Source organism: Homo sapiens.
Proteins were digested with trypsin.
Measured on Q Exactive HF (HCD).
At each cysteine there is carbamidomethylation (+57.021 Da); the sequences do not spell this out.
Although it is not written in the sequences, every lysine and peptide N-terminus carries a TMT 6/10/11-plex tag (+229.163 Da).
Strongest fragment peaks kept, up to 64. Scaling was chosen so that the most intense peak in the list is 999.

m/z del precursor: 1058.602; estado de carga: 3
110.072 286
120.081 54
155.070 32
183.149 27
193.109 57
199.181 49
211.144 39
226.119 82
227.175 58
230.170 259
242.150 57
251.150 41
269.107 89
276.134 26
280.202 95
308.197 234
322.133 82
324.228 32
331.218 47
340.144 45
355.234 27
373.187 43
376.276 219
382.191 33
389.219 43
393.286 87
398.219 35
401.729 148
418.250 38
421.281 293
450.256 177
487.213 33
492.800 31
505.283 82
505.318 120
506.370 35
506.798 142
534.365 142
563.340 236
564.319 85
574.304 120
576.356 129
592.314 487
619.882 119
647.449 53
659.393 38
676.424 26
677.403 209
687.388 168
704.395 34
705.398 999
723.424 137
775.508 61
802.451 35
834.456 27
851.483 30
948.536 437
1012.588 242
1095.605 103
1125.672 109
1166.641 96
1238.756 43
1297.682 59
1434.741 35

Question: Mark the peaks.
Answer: Imm-H = 110.07, Imm-F = 120.08, IP-CO internal = 183.15, II-CO internal = 199.18, IP internal = 211.14, PQ internal = 226.12, II internal = 227.18, cleaved tag = 230.17, LQ internal = 242.15, LH internal = 251.15, HM internal = 269.11, QF internal = 276.13, IPP internal = 308.20, PII internal = 324.23, b1 = 331.22, HMA internal = 340.14, LLQ internal = 355.23, FPQ internal = 373.19, y1 = 376.28, LHM internal = 382.19, LQF internal = 389.22, FLH internal = 398.22, b2 = 418.25, IPPI internal = 421.28, HMAF internal = 487.21, b3 = 505.28, y2 = 505.32, PPIIL internal = 534.37, a4 = 564.32, b4-H2O = 574.30, y3 = 576.36, b4 = 592.31, PPIILL internal = 647.45, a5 = 677.40, b5-H2O = 687.39, b5 = 705.40, y4 = 723.42, b6 = 802.45, y5-NH3 = 834.46, y5 = 851.48, y6 = 948.54, b8 = 1012.59, y7 = 1095.61, b9 = 1125.67, y8 = 1166.64, b10 = 1238.76, y9 = 1297.68, y10 = 1434.74

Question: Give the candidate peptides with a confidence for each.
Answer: TSSSIPPIILLQFLHMAFPQFAEK
Estimated confidence: firm, 99%
Other candidates: -

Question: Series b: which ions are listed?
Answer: b1, b2, b3, b4, b5, b6, b8, b9 and b10.

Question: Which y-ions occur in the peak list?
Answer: y1, y2, y3, y4, y5, y6, y7, y8, y9 and y10.

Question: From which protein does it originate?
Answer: Ubiquitin carboxyl-terminal hydrolase 14 (USP14, P54578), residues 166 to 189.